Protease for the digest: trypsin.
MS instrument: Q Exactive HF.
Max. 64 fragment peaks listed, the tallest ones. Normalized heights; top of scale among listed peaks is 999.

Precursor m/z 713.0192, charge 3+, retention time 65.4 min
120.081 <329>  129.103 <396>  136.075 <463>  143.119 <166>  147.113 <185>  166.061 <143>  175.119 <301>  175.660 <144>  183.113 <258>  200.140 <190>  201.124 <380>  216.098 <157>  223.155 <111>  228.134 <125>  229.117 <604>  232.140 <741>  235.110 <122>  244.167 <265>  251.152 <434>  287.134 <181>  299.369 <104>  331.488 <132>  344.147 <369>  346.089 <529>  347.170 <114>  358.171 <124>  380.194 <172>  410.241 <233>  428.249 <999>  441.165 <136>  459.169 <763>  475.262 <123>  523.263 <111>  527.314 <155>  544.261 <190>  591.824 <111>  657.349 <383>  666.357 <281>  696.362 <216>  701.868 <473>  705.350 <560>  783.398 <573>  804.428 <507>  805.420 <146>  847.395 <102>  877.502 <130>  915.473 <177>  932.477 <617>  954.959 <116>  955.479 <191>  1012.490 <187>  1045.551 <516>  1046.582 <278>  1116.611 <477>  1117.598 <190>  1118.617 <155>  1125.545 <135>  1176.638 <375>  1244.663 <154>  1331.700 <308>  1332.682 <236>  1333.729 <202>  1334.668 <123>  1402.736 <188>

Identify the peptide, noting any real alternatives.
IDDDIYASQALQVTEKDGR
Match probability: 0.99

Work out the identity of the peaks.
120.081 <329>[?]  129.103 <396>[?]  136.075 <463>[imm Y]  143.119 <166>[?]  147.113 <185>[?]  166.061 <143>[?]  175.119 <301>[y1]  175.660 <144>[?]  183.113 <258>[?]  200.140 <190>[internal-QV-CO]  201.124 <380>[a2]  216.098 <157>[internal-SQ]  223.155 <111>[?]  228.134 <125>[internal-QV]  229.117 <604>[b2]  232.140 <741>[y2]  235.110 <122>[internal-YA]  244.167 <265>[?]  251.152 <434>[?]  287.134 <181>[internal-ASQ]  299.369 <104>[?]  331.488 <132>[?]  344.147 <369>[b3]  346.089 <529>[internal-DDD]  347.170 <114>[y3]  358.171 <124>[internal-ASQA]  380.194 <172>[?]  410.241 <233>[?]  428.249 <999>[?]  441.165 <136>[b4-H2O]  459.169 <763>[b4]  475.262 <123>[y4]  523.263 <111>[?]  527.314 <155>[?]  544.261 <190>[?]  591.824 <111>[?]  657.349 <383>[y12-H2O++]  666.357 <281>[y12++]  696.362 <216>[?]  701.868 <473>[y13++]  705.350 <560>[y6]  783.398 <573>[y14++]  804.428 <507>[y7]  805.420 <146>[?]  847.395 <102>[?]  877.502 <130>[?]  915.473 <177>[?]  932.477 <617>[y8]  954.959 <116>[y17++]  955.479 <191>[?]  1012.490 <187>[y18++]  1045.551 <516>[y9]  1046.582 <278>[?]  1116.611 <477>[y10]  1117.598 <190>[?]  1118.617 <155>[?]  1125.545 <135>[?]  1176.638 <375>[?]  1244.663 <154>[y11]  1331.700 <308>[y12]  1332.682 <236>[?]  1333.729 <202>[?]  1334.668 <123>[?]  1402.736 <188>[y13]